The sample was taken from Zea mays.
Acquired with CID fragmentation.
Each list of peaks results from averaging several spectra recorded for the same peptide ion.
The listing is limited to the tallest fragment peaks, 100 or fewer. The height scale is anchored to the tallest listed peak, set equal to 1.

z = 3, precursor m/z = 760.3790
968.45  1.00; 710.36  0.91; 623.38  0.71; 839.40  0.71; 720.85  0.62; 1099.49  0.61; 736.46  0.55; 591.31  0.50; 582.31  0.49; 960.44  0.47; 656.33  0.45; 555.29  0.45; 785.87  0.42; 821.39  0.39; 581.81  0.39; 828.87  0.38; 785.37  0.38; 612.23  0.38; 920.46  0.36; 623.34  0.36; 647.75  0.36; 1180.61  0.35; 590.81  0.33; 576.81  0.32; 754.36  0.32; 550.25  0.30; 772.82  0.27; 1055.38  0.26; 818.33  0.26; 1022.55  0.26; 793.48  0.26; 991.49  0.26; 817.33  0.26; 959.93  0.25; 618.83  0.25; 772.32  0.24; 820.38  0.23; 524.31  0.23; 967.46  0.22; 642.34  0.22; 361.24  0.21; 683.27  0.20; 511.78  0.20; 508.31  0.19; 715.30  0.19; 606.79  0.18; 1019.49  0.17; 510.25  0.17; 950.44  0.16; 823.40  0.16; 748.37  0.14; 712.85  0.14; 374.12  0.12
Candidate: NKPIAVIGGGDSAMEESN[Deamidated]FLTK (0.99)
Mods: deamidation on N18
Elemental formula: C98H159N25O35S
Bond coverage: 14 of 21
Order not fixed by the main ion series: N1-A5, G10-D11, L20-K22
Annotated peaks:
361.24 y3
508.31 y4
511.78 b11^2
524.31 b5
550.25 y9^2
555.29 b12^2
581.81 b13-H2O^2
582.31 b13-NH3^2
590.81 b13^2
623.34 y5
623.38 b6
656.33 b14^2
710.36 y6
715.30 y13^2
720.85 b15^2
736.46 b7
754.36 precursor-H2O^3
772.32 y15^2
772.82 y15^2 M+1
785.37 b16^2
785.87 b16^2 M+1
793.48 b8
820.38 b17-NH3^2
821.39 y7-H2O
839.40 y7
950.44 y8-H2O
959.93 b19^2
960.44 b19^2 M+1
968.45 y8
1022.55 b11
1099.49 y9
1180.61 b13